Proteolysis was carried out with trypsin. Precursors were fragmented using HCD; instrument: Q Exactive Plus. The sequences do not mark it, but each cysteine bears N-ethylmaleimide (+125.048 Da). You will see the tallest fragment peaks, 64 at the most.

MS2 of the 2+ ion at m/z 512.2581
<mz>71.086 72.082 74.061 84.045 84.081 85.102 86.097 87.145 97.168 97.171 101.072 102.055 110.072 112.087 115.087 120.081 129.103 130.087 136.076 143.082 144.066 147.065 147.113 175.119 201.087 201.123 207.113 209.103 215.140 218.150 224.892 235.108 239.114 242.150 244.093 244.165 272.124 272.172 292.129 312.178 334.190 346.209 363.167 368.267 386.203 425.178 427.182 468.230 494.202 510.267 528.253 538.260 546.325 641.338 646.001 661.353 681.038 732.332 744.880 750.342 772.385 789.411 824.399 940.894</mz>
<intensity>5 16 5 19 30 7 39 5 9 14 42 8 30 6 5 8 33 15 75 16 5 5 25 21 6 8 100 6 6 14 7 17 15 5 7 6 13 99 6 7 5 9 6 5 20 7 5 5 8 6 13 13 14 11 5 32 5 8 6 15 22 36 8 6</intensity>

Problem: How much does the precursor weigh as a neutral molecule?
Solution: The expression (m/z − 1.00728) × 2 evaluates to 1022.502 Da.

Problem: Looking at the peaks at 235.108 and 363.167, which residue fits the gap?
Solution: The match is glutamine (Q): gap 128.059, residue mass 128.059.

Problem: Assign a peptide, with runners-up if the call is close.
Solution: AYQDSLQAK
Match confidence: 99%

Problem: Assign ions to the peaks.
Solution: 84.045 imm Q-NH3 | 84.081 imm K-NH3 | 86.097 imm L/I | 101.072 imm Q | 129.103 y(1)-H2O+ | 130.087 y(1)-NH3+ | 136.076 imm Y | 147.113 y(1)+ | 201.123 y(2)-NH3+ | 207.113 a(2)+ | 218.150 y(2)+ | 235.108 b(2)+ | 242.150 internal LQ | 244.093 internal QD | 292.129 internal YQ | 346.209 y(3)+ | 363.167 b(3)+ | 386.203 y(7)-H2O++ | 468.230 y(8)-NH3++ | 546.325 y(5)+ | 661.353 y(6)+ | 772.385 y(7)-NH3+ | 789.411 y(7)+